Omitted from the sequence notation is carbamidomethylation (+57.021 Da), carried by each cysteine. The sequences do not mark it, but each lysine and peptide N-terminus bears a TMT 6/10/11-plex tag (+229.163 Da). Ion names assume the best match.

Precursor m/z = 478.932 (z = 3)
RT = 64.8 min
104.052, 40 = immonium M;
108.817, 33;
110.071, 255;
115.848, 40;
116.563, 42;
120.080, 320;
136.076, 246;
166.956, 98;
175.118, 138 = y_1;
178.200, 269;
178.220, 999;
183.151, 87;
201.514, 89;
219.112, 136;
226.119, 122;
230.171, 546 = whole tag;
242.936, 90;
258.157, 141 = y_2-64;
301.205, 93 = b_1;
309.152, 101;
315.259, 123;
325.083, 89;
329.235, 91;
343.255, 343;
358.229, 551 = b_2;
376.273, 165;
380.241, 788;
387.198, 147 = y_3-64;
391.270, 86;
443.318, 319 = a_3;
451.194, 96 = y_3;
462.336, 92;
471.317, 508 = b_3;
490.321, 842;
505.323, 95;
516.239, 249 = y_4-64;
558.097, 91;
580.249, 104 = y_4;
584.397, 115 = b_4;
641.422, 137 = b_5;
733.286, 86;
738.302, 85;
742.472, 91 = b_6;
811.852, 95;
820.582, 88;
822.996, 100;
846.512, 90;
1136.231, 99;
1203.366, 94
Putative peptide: AGLLGTLEEM[+15.9949]R
Chance of being right: 99%
Modified residues: oxidation on M10; Theoretical neutral mass: 1433.7751 Da; Bond coverage: 9 of 10; Neutral mass: 1433.774 Da; Order not fixed by the main ion series: E9-M10

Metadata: Sample source (organism): Mus musculus. Proteins were digested with trypsin. Peptides were fragmented with HCD and the spectra were recorded on LTQ Orbitrap Elite.